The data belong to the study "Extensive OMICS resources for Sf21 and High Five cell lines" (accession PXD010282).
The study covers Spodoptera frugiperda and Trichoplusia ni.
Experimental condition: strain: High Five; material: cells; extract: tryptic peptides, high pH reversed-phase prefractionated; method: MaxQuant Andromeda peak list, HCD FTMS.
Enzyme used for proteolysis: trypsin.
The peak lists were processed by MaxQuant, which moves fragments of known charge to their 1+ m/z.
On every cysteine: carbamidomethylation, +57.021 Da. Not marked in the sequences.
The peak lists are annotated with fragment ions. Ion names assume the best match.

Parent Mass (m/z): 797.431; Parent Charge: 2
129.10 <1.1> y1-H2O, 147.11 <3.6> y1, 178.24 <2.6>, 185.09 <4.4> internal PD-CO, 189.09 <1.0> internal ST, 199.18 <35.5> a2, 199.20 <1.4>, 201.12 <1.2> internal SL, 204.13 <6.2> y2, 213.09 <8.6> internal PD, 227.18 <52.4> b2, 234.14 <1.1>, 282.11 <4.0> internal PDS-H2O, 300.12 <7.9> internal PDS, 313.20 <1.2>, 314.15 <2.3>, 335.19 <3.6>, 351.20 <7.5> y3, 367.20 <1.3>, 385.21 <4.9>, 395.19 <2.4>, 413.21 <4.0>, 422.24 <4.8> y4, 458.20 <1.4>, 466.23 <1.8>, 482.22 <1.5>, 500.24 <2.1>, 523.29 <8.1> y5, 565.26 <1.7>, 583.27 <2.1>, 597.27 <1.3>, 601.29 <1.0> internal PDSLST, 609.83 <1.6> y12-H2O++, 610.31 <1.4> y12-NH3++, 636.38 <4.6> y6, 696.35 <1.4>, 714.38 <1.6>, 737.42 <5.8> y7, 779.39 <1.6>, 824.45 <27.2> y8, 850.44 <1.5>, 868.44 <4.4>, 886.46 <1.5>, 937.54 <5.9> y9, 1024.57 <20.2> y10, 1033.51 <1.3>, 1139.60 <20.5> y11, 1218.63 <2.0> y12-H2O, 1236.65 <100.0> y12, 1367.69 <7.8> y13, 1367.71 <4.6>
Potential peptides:
  LLMPDSLSTLTAFGK [0.99]
Molecular formula: C72H120N16O22S
Monoisotopic mass: 1592.8484 Da
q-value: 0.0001
Species: Trichoplusia ni
Order not shown by the fragments: none